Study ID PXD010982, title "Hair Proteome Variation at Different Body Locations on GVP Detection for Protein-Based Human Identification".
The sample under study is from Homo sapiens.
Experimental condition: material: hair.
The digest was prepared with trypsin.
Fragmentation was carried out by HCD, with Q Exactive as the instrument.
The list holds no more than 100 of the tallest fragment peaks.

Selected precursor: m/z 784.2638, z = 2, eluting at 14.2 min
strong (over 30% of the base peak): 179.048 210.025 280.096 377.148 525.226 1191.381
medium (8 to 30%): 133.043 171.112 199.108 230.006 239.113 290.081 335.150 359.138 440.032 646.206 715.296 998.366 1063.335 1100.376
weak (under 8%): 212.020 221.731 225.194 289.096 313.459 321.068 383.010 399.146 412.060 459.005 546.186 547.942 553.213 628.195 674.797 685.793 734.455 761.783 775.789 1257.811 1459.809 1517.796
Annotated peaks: 179.05 [y(1)], 280.10 [y(2)], 377.15 [y(3)], 239.11 [b(2)], 399.15 [b(3)], 646.21 [b(5)], 1191.38 [b(9)], 359.14 [y(3)-H2O], 628.20 [b(5)-H2O], 171.11 [int. PT-CO], 199.11 [int. PT], 289.10 [int. C(cam)Q], 321.07 [int. C(cam)C(cam)], 133.04 [Imm-C(cam)]
Ranking: {"THC(cam)C(cam)SPC(cam)C(cam)QPTC(cam)": "99%"}
Matched intensity: 47%
Bond coverage: 6 of 11
Observed mass: 1566.513 Da